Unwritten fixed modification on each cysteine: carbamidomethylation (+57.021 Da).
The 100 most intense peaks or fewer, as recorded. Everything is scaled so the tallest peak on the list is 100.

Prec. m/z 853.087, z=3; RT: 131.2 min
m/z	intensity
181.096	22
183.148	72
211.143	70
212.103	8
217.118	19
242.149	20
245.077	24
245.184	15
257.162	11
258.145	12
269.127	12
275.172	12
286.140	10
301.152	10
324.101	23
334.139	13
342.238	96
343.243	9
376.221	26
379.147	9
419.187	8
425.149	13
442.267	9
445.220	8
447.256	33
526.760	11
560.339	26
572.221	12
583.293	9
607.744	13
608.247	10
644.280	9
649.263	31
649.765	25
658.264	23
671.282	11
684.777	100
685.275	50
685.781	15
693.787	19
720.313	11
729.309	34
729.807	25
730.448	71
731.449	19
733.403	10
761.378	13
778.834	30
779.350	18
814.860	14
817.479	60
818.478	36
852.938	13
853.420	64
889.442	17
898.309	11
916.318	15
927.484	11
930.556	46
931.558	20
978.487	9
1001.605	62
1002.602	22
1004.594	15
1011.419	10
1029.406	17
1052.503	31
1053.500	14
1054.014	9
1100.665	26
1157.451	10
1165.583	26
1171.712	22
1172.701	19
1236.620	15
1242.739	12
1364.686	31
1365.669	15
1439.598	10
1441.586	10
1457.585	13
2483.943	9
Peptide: YCTFNDDIQGTAAVALSGLLATQK (prob. 99%)
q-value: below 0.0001
From protein: Malic enzyme (Me2, A0A9J7FCB0)
Location: 355-378
Taxon: Cricetulus griseus
Measured neutral mass: 2556.239 Da
Order taken from the database: Y1-C2, N5-D7, G10-T11, G18-L19, Q23-K24
Ion assignments:
- 242.149: internal AAV
- 257.162: y2-H2O+
- 258.145: y2-NH3+
- 275.172: y2+
- 301.152: internal ATQ
- 324.101: b2+
- 376.221: y3+
- 425.149: b3+
- 447.256: y4+
- 560.339: y5+
- 572.221: b4+
- 730.448: y7+
- 731.449: y7+ 13C
- 817.479: y8+
- 818.478: y8+ 13C
- 898.309: b7-H2O+
- 916.318: b7+
- 927.484: y19-H2O++
- 930.556: y9+
- 931.558: y9+ 13C
- 1001.605: y10+
- 1002.602: y10+ 13C
- 1029.406: b8+
- 1100.665: y11+
- 1157.451: b9+
- 1171.712: y12+
- 1242.739: y13+
- 1439.598: b13-H2O+
- 1457.585: b13+

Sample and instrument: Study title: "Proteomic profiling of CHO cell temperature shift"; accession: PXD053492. The sample was sourced from Cricetulus griseus. The study asks how lowering culture temperature changes the proteome of a monoclonal antibody-producing CHO-K1 cell line. Shake-flask cultures were grown at 37 °C, and after 48 h some flasks were shifted to 31 °C while the others stayed at 37 °C. Cells were sampled for label-free LC-MS/MS proteomics. Recorded for this sample: strain: CHO-K1 (monoclonal antibody producing); material: cells; medium: SFM-II; treatment: 37 °C (no shift). Proteins were cut into peptides with trypsin. How were the spectra acquired? On Orbitrap Eclipse, using HCD.